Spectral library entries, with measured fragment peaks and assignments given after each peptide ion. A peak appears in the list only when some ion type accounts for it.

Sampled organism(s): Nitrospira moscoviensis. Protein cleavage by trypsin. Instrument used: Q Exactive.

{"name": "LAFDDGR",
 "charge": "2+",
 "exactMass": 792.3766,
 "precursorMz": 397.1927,
 "peaks": [[86.097,1000,"immonium L/I"],[112.087,43,"immonium R-NH3"],[120.080,269,"immonium F"],[157.133,264,"a2"],[158.091,69,"y1-NH3"],[175.118,267,"y1"],[185.127,120,"b2"],[215.113,92,"y2-NH3"],[232.139,255,"y2"],[347.165,150,"y3"],[462.190,64,"y4"],[609.257,130,"y5"],[680.300,72,"y6"]]}
P(correct): 99%

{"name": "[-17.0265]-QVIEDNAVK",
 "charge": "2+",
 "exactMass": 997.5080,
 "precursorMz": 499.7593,
 "peaks": [[72.081,117,"immonium V"],[84.044,45,"a1"],[84.081,72,"immonium K-NH3"],[86.097,1000,"immonium L/I"],[102.055,86,"immonium E"],[129.102,102,"y1-H2O"],[130.086,72,"y1-NH3"],[147.112,131,"y1"],[183.112,144,"a2"],[211.105,35,"b2"],[246.178,49,"y2"],[317.217,40,"y3"],[430.153,64,"internal-EDNA"],[431.262,33,"y4"],[546.283,84,"y5"],[657.305,34,"y6-H2O"],[675.330,168,"y6"]]}
P(correct): 99%